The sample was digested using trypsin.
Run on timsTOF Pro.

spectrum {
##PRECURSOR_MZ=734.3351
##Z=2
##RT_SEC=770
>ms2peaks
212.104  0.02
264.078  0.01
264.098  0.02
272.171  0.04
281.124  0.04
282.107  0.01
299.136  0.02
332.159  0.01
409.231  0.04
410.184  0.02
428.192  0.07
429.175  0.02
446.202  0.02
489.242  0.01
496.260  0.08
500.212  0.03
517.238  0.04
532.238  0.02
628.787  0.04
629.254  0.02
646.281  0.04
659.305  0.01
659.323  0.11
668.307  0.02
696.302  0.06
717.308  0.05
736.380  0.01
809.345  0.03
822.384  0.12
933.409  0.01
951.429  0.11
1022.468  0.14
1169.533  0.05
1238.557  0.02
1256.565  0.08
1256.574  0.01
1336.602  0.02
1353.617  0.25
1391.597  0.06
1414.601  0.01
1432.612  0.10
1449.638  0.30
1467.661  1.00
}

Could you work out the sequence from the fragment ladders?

Precursor m/z 734.3351, charge 2+, neutral mass 1466.656 Da.

The y-ion series, read from the C-terminus, with a start of 19.018 (water plus a proton):
y2 272.171: +253.153 = perhaps P + R (order unknown)
y3 409.231: +137.060 = H
y4 496.260: +87.029 = S
y5 659.323: +163.063 = Y
y6 822.384: +163.061 = Y
y7 951.429: +129.045 = E
y8 1022.468: +71.039 = A
y9 1169.533: +147.065 = F
y10 1256.565: +87.032 = S
y11 1353.617: +97.052 = P
Step from the final y ion to the whole peptide (MH+): 114.05 = N

b ions in order from the N-terminus, measured from a proton (1.007):
b2 212.104: +211.097 = perhaps N + P (order unknown)
b3 299.136: +87.032 = S
b4 446.202: +147.066 = F
b5 517.238: +71.036 = A
b6 646.281: +129.043 = E
b7 809.345: +163.064 = Y

Combined: NPSFAEYYSH<gap 253.153>. These steps give only the mass of each gap.

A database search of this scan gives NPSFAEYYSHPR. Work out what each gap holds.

The gap of 253.153 is PR, calculated 253.154.
Its calculated mass is 1466.658 Da, and the precursor gives 1466.656.

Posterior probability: 0.99
Annotated peaks: 1467.66 precursor, 1353.62 y11, 1022.47 y8, 822.38 y6, 659.32 y5, 951.43 y7, 1256.57 y10, 496.26 y4, 428.19 b4-H2O, 1169.53 y9, 272.17 y2, 409.23 y3, 646.28 b6, 517.24 b5, 281.12 b3-H2O, 628.79 y10^2, 500.21 b5-NH3, 809.35 b7, 429.18 b4-NH3, 629.25 b6-NH3, 1238.56 y10-H2O, 446.20 b4, 1336.60 y11-NH3, 668.31 y11-H2O^2, 532.24 int(PSFAE), 212.10 b2, 299.14 b3, 332.16 int(PSF), 489.24 a5, 282.11 b3-NH3